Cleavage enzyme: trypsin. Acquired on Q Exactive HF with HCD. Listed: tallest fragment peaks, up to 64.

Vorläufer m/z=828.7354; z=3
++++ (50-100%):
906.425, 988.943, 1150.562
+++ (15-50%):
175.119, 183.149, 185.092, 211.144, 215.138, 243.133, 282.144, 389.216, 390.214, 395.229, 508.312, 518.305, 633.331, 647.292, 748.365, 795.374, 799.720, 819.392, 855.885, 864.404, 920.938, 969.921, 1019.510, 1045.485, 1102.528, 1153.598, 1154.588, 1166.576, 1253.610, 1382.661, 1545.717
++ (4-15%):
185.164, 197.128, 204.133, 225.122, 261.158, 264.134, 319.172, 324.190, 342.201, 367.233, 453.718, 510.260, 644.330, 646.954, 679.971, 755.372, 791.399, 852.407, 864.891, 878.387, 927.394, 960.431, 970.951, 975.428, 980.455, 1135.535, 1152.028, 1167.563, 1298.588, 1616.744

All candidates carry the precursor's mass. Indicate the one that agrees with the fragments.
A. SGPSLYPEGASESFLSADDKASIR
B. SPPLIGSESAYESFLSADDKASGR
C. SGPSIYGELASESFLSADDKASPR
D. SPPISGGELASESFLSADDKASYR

Chosen: B (SPPLIGSESAYESFLSADDKASGR).

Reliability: high
What each peak is: y1 (175.119), internal PL-CO (183.149), b2 (185.092), internal PL (211.144), internal FL (261.158), b3-H2O (264.134), b3 (282.144), y3 (319.172), a4 (367.233), b4 (395.229), y9++ (453.718), b5 (508.312), y10++ (510.260), y5 (518.305), y6 (633.331), y7 (748.365), y23+++ (799.720), y8 (819.392), y9 (906.425), y18++ (960.431), y19++ (988.943), y10 (1019.510), y20++ (1045.485), y22++ (1150.562), y11 (1166.576), y12 (1253.610), y13 (1382.661), y14 (1545.717), y15 (1616.744)